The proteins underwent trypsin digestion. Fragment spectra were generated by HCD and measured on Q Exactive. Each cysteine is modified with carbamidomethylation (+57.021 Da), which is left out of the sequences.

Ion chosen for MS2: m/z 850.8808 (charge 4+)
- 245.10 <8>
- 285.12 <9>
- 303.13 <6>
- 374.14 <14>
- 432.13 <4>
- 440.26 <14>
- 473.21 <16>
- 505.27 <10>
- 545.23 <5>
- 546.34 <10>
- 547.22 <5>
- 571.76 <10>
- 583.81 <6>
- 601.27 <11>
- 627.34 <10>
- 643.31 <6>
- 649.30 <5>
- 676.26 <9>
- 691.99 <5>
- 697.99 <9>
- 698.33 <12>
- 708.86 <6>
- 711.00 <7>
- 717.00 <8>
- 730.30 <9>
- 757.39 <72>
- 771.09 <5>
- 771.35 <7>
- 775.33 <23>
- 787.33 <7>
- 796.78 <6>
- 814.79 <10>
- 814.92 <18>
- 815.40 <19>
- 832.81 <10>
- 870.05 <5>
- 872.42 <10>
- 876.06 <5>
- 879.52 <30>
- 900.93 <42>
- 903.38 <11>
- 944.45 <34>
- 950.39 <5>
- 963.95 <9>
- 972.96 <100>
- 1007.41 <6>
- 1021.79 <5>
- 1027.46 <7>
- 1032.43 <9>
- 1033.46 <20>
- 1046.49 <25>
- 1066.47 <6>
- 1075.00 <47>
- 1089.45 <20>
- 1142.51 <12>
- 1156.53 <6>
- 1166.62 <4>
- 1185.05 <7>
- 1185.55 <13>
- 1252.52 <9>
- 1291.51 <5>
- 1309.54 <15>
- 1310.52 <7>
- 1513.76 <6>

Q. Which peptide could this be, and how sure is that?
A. SSQPM[Oxidation]EVQEGYGFGSGDDPYSSAEPHVSGVKR [very likely, 95%] / SSQP[Oxidation]MEVQEGYGFGSGDDPYSSAEPHVSGVKR [long shot, 5%]

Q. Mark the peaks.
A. internal-PM[Oxidation] 245.10; b3-H2O 285.12; b3 303.13; internal-PM[Oxidation]E 374.14; y8(2+) 440.26; internal-PM[Oxidation]EV 473.21; y14(3+) 505.27; y5 546.34; b5 547.22; y11(2+) 583.81; internal-PM[Oxidation]EVQ 601.27; y12(2+) 627.34; b6 676.26; y20(3+) 697.99; y20(3+) isotope 698.33; y13(2+) 708.86; y21(3+) 717.00; internal-PM[Oxidation]EVQE 730.30; y14(2+) 757.39; y22(3+) 771.35; b7 775.33; y16(2+) 872.42; y25(3+) 876.06; y8 879.52; y17(2+) 900.93; b8 903.38; y18(2+) 944.45; y19-H2O(2+) 963.95; y19(2+) 972.96; b9 1032.43; y29(3+) 1033.46; y20(2+) 1046.49; y21-NH3(2+) 1066.47; y21(2+) 1075.00; b10 1089.45; y22(2+) 1156.53; y11 1166.62; y23(2+) 1185.05; y23(2+) isotope 1185.55; b11 1252.52; b12-H2O 1291.51; b12 1309.54; y14 1513.76

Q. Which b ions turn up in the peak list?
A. b3, b5, b6, b7, b8, b9, b10, b11 and b12.